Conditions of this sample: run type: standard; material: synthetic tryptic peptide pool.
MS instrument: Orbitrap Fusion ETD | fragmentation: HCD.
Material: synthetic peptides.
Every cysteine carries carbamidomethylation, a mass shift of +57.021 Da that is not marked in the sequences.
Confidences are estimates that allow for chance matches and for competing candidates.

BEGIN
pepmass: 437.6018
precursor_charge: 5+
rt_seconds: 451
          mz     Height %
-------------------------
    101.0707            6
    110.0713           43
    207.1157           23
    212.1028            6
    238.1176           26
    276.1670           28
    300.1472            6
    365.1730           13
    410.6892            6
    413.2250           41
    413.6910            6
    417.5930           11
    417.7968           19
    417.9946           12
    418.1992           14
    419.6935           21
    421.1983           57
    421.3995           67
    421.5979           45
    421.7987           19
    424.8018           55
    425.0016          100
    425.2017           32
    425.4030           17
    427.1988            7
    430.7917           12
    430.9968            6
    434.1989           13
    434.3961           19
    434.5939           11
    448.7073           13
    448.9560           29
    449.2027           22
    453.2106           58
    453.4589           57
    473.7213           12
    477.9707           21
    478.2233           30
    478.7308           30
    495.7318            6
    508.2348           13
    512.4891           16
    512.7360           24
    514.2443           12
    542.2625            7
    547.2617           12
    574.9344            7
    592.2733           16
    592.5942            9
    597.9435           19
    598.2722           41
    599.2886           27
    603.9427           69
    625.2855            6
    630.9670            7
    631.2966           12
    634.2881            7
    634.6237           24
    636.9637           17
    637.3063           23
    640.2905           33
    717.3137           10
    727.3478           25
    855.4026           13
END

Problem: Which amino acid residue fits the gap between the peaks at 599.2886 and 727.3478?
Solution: Here the gap is 128.0592, a match for glutamine (Q) with its residue mass of 128.0586.

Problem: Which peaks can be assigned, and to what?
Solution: 101.0707 is imm Q; 110.0713 is imm H; 207.1157 is y3^2; 212.1028 is b3-CH4SO; 276.1670 is y2; 300.1472 is y5^2; 365.1730 is y9^3; 413.2250 is y3; 419.6935 is y7-NH3^2; 424.8018 is prec-CH4SO^5; 425.0016 is prec-CH4SO^5 isotope; 425.2017 is prec-CH4SO^5 2nd isotope; 425.4030 is prec-CH4SO^5 3rd isotope; 434.1989 is prec-NH3^5; 434.3961 is prec-NH3^5 isotope; 434.5939 is prec-NH3^5 2nd isotope; 478.7308 is y8^2; 542.2625 is y4; 547.2617 is y9^2; 574.9344 is y14^3; 599.2886 is y5; 603.9427 is y15^3; 631.2966 is y11-NH3^2; 727.3478 is y6; 855.4026 is y7

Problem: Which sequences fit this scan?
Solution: M[Oxidation]GAVSCRQGQHTQQGEHTR
Probability correct: 99%
Not ruled out: n/a

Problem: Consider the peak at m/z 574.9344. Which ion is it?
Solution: The ion y14^3 gives the peak at m/z 574.9344; it corresponds to the last 14 residues (CRQGQHTQQGEHTR), charge 3+.

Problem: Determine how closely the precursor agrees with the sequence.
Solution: Theoretical m/z 437.6014; mass error +0.8 ppm.

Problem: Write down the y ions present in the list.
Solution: y2, y3, y4, y5, y6, y7, y8, y9, y14 and y15.